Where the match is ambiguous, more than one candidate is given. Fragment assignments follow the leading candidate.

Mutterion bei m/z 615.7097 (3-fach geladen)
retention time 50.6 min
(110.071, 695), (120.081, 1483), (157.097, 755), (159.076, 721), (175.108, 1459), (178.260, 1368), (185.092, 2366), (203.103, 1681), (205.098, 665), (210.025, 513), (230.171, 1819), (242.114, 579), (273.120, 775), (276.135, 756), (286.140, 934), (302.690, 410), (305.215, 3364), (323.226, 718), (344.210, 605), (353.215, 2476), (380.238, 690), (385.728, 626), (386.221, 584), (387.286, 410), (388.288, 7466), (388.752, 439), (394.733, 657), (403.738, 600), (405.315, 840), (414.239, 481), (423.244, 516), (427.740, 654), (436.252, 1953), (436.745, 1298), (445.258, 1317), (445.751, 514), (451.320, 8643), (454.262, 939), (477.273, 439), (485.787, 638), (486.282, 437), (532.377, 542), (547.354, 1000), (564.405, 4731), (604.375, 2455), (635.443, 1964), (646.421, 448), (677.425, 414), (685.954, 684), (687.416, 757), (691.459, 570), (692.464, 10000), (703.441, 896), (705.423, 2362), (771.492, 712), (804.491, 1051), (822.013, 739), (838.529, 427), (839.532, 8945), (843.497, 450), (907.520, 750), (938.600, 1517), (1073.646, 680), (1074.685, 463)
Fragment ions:
692.46,y4
839.53,y5
451.32,y1
564.41,y2
305.22,cleaved tag
604.38,int. GNK(+304.21)
185.09,b2-H2O
705.42,int. TGNK(+304.21)
635.44,y3
203.10,b2
938.60,y6
120.08,imm F
175.11,a2
445.26,b6-H2O²⁺
547.35,int. NK(+304.21)
454.26,b6²⁺
286.14,b3-H2O
703.44,int. GNK(+304.21)V
273.12,int. TGN
276.14,int. FGA
907.52,b6
822.01,y10²⁺
159.08,int. TG
771.49,y9²⁺
685.95,y7²⁺
205.10,int. FG
532.38,int. K(+304.21)V
445.75,b6-NH3²⁺
646.42,int. NK(+304.21)V
Likeliest peptide: TTTGNK(+304.21)VFGALK(+304.21)
How sure: secure
Not ruled out: none
Modifications: a TMTpro tag on K6 and a TMTpro tag on K12
Elemental formula: C71[13C]14H143N17[15N]4O23
Precursor error: +3.0 ppm
Backbone bonds with an ion: 9 of 11
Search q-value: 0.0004
Species: Mus musculus
Order not fixed by the main ion series: G4-N5

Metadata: organism=Mus musculus. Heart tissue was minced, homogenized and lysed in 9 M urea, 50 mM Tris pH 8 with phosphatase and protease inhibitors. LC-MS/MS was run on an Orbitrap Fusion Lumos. The proteins were cleaved with trypsin. MS/MS on Orbitrap Fusion Lumos, fragmentation by HCD.